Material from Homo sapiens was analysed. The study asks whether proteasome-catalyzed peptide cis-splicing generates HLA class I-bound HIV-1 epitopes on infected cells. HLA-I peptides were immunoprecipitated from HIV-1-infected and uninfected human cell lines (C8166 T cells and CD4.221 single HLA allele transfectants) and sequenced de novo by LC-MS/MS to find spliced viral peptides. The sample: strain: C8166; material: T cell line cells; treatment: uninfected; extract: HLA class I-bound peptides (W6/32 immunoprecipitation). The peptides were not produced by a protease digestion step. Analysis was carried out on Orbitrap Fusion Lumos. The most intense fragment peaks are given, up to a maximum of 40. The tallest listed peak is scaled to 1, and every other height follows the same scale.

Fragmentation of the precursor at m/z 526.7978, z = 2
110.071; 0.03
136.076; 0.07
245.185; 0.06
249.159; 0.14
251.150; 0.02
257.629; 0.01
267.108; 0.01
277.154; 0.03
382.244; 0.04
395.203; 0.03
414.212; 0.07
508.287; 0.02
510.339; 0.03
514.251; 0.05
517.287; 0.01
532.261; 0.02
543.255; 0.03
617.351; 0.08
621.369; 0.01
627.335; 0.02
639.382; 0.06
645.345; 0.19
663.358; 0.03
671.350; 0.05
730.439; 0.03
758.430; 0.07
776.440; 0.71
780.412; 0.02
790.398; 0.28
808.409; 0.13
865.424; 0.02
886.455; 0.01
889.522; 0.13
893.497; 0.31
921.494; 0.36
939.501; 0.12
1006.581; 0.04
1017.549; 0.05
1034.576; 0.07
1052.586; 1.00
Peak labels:
mz,ion
245.185,y2
382.244,y3
510.339,y4
639.382,y5
776.440,y6
889.522,y7
277.154,b2
414.212,b3
543.255,b4
671.350,b5
808.409,b6
921.494,b7
621.369,y5-H2O
758.430,y6-H2O
790.398,b6-H2O
249.159,a2
780.412,a6
893.497,a7
1052.586,precursor
251.150,int. LH
267.108,int. HE
395.203,int. HEK
508.287,int. LHEK
532.261,int. HEKH
110.071,imm(H)
136.076,imm(Y)
Candidate: YLHEKHIL
P(correct): 99%
Next best: -
Elemental formula: C50H77N13O12
Monoisotopic mass: 1051.5815 Da
Precursor error: -0.4 ppm
Cleavages seen: 7 of 7
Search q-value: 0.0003
Protein: Serine/threonine-protein kinase Nek4 (NEK4, P51957)
Residues: 121-128
Protein's organism: Homo sapiens
Neutral mass: 1051.581 Da